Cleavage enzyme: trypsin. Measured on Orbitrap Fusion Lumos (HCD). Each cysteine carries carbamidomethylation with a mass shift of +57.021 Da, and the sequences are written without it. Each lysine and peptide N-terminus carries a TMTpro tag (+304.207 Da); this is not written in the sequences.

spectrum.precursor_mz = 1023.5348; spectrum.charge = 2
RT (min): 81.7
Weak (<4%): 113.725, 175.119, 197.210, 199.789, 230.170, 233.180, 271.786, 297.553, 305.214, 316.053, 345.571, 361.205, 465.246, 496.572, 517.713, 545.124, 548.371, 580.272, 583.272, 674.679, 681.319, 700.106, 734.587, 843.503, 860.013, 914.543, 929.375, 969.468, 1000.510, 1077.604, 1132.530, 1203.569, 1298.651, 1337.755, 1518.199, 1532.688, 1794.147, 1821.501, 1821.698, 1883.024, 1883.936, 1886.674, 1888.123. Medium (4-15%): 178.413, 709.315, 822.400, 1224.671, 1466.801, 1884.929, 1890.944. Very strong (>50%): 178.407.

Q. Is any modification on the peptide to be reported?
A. No.

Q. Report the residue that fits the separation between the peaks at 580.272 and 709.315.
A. They sit 129.043 apart, and that matches glutamate (E) (residue mass 129.043).

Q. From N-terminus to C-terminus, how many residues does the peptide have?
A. 15 residues long.

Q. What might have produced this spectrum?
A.
#1 CDEIFYAGTGNLLLR (99%)

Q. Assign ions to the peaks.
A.
- y1+, 175.119
- whole tag, 305.214
- b1+, 465.246
- b2+, 580.272
- a3+, 681.319
- b3+, 709.315
- b4+, 822.400
- y8+, 843.503
- y9+, 914.543
- b5+, 969.468
- y10+, 1077.604
- b6+, 1132.530
- b7+, 1203.569
- y11+, 1224.671
- y12+, 1337.755
- y13+, 1466.801
- b11+, 1532.688